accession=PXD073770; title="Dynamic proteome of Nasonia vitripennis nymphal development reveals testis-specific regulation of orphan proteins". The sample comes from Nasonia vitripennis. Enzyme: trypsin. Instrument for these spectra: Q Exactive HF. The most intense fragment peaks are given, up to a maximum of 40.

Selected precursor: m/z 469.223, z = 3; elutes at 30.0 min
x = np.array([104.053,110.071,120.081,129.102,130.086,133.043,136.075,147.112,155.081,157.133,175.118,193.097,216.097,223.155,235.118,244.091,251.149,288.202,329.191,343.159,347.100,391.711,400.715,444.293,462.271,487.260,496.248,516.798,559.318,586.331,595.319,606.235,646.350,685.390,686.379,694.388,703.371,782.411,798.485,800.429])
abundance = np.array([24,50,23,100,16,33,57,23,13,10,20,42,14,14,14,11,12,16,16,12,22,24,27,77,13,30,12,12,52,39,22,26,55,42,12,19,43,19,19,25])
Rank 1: MKGEC(cam)PGSDGVRL
Confidence: 0.99
Calculated monoisotopic mass: 1404.6490 Da
Explained intensity: 40%
Backbone bonds with an ion: 6 of 12
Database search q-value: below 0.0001
Measured neutral mass: 1404.647 Da
Residues the ladder does not order: M1-C5, G10-V11, R12-L13
Identified fragments: 288.202: y2, 444.293: y4, 559.318: y5, 646.350: y6, 703.371: y7, 800.429: y8, 400.715: y8²⁺, 606.235: b5, 782.411: y8-H2O, 391.711: y8-H2O²⁺, 347.100: internal GEC(cam), 104.053: immonium M, 133.043: immonium C(cam)
Likely also present: NTC(cam)PHIVVGTPGR (3+), giving 175.118: y1, 216.097: b2, 329.191: y3, 487.260: y5, 586.331: y6, 798.485: y8